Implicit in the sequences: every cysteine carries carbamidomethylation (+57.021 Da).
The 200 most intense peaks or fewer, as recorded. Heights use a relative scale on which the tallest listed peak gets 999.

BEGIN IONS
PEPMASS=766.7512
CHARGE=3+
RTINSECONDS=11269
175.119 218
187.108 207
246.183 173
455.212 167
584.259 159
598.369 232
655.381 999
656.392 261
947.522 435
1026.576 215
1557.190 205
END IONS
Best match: TKFTNELIPDLEELGPLVNR, probable
Matched intensity: 37%
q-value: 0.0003
From protein: Glutamate synthase [NADPH] large chain (gltB, Q9HUD5)
Measured neutral mass: 2297.232 Da
Order not fixed by the main ion series: T1-I8, P9-G15, P16-N19
Annotated peaks:
  175.119 y1
  455.212 internal-PDLE
  584.259 internal-PDLEE
  598.369 y5
  947.522 b8

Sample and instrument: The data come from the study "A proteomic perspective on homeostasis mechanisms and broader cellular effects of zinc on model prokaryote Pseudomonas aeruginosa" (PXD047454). Sample origin: Pseudomonas aeruginosa PAO1. The sample: material: cells; medium: M9 minimal medium; time: 16 h (mid-log phase). Proteolysis: trypsin. MS/MS acquired on Q Exactive.